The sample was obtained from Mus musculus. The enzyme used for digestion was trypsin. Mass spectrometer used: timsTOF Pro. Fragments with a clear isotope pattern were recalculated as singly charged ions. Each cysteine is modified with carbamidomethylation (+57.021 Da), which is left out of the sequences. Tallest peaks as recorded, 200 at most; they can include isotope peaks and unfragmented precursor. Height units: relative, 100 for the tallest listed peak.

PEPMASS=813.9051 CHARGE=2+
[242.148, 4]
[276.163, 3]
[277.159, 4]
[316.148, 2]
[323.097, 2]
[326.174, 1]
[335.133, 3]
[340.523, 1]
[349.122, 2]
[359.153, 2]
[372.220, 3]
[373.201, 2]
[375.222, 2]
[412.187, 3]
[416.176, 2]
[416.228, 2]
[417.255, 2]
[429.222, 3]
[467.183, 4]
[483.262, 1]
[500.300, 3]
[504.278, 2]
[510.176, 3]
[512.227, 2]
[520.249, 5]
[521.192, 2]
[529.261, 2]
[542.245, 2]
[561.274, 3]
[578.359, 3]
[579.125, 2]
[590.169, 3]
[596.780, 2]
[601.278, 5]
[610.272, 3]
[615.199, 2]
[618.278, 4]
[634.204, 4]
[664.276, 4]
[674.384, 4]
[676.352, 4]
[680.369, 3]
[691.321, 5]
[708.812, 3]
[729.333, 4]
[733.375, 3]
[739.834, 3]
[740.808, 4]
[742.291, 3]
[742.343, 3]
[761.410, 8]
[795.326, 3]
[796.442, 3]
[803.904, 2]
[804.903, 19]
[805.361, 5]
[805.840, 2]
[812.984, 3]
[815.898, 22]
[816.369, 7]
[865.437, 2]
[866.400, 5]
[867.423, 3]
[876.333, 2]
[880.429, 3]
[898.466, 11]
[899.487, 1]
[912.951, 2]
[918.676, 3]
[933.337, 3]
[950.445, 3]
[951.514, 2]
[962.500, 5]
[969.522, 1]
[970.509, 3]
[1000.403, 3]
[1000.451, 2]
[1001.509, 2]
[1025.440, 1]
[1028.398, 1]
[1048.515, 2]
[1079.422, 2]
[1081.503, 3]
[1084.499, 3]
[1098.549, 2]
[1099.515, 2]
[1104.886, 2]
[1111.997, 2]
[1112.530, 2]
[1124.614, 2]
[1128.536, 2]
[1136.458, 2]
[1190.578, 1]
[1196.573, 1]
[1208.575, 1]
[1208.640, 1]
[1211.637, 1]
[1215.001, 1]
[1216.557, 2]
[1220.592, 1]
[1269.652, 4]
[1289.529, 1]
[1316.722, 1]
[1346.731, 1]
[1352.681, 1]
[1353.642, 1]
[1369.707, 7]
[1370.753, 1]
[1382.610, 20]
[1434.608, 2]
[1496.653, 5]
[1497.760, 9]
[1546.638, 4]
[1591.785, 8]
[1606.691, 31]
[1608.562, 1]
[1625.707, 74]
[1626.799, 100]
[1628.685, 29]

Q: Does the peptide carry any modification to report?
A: None to report.

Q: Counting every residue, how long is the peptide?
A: 15 amino acid residues.

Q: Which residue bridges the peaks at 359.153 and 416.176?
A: Gap 57.023: glycine (G), residue mass 57.021.

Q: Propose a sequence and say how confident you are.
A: EQTGLEAHSLGLDTR (99%)

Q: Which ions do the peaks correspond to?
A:
m/z 276.16: y2
m/z 504.28: y4
m/z 674.38: y6
m/z 761.41: y7
m/z 898.47: y8
m/z 969.52: y9
m/z 1098.55: y10
m/z 1211.64: y11
m/z 1369.71: y13
m/z 1497.76: y14
m/z 359.15: b3
m/z 416.18: b4
m/z 529.26: b5
m/z 729.33: b7
m/z 866.40: b8
m/z 951.51: y9-H2O
m/z 1081.50: y10-NH3
m/z 1352.68: y13-NH3
m/z 676.35: y13-H2O++
m/z 512.23: b5-NH3
m/z 1048.52: b10-H2O
m/z 804.90: precursor-H2O++
m/z 1626.80: precursor